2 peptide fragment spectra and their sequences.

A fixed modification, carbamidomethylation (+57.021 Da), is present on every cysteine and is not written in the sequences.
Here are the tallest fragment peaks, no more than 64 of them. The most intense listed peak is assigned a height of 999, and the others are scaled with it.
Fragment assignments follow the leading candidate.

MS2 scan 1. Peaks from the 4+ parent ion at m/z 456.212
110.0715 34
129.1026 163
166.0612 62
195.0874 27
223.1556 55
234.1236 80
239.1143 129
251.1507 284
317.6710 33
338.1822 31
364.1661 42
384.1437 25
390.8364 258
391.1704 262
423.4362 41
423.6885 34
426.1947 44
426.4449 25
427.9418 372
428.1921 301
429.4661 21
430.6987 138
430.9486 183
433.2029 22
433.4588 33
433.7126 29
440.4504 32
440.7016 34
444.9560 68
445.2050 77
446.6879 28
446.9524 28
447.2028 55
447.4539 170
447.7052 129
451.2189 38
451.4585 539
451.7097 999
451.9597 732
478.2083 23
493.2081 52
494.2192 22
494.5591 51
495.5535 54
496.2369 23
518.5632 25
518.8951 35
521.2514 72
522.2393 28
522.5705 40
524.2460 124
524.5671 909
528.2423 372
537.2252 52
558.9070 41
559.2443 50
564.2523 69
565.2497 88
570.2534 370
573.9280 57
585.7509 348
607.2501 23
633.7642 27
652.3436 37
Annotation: [(364.1661, "y3 +CGK"), (493.2081, "y4 +E"), (391.1704, "y6^2 +CK"), (537.2252, "y8^2 +YE"), (585.7509, "y9^2 +P"), (390.8364, "y9^3"), (495.5535, "y12^3 +GEK"), (524.5671, "y13^3 +S"), (570.2534, "y14^3 +H"), (427.9418, "y14^4"), (251.1507, "b2 +LH"), (338.1822, "b3 +S"), (524.2460, "b5 +GE"), (652.3436, "b6 +K"), (521.2514, "b9^2 +PYE"), (559.2443, "b14^3"), (129.1026, "y1-18"), (446.6879, "y7-18^2"), (317.6710, "b6-18^2"), (223.1556, "a2"), (451.7097, "prec-18^4"), (451.9597, "prec-17^4"), (110.0715, "H immonium"), (428.1921, "y14^4 M+1")]
Best hit: LHSGEKPYECKECGK - 99%
Measured neutral mass: 1820.819 Da

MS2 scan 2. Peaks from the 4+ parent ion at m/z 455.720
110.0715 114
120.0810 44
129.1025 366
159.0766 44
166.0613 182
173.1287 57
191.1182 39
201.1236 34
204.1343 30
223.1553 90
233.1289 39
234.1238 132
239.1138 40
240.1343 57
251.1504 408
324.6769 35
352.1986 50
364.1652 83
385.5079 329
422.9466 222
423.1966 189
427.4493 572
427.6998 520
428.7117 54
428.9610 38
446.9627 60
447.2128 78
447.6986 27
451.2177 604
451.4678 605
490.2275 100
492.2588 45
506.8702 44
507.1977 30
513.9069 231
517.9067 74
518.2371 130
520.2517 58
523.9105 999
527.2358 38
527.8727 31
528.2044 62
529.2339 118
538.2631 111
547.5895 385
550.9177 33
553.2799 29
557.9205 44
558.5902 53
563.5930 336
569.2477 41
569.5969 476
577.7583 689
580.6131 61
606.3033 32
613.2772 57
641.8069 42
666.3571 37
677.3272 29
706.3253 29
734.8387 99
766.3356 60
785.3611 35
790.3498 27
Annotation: [(204.1343, "y2 +GK"), (364.1652, "y3 +C"), (492.2588, "y4 +K"), (606.3033, "y5 +N"), (766.3356, "y6 +C"), (447.6986, "y7^2 +Q"), (529.2339, "y8^2 +Y"), (577.7583, "y9^2 +P"), (385.5079, "y9^3"), (641.8069, "y10^2 +K"), (706.3253, "y11^2 +E"), (734.8387, "y12^2 +G"), (490.2275, "y12^3"), (785.3611, "y13^2 +T"), (523.9105, "y13^3"), (569.5969, "y14^3 +H"), (427.4493, "y14^4"), (251.1504, "b2 +IH"), (352.1986, "b3 +T"), (538.2631, "b5 +GE"), (666.3571, "b6 +K"), (558.5902, "b14^3"), (129.1025, "y1-18"), (569.2477, "y9-17^2"), (520.2517, "b5-18"), (324.6769, "b6-18^2"), (223.1553, "a2"), (451.2177, "prec-18^4"), (451.4678, "prec-17^4"), (159.0766, "int TG"), (239.1138, "int HT"), (110.0715, "H immonium"), (427.6998, "y14^4 M+1")]
Best hit: IHTGEKPYQCNKCGK - 99%
Measured neutral mass: 1818.851 Da

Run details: Conditions of this sample: run type: standard. Fragmented by HCD. Source: synthetic peptides.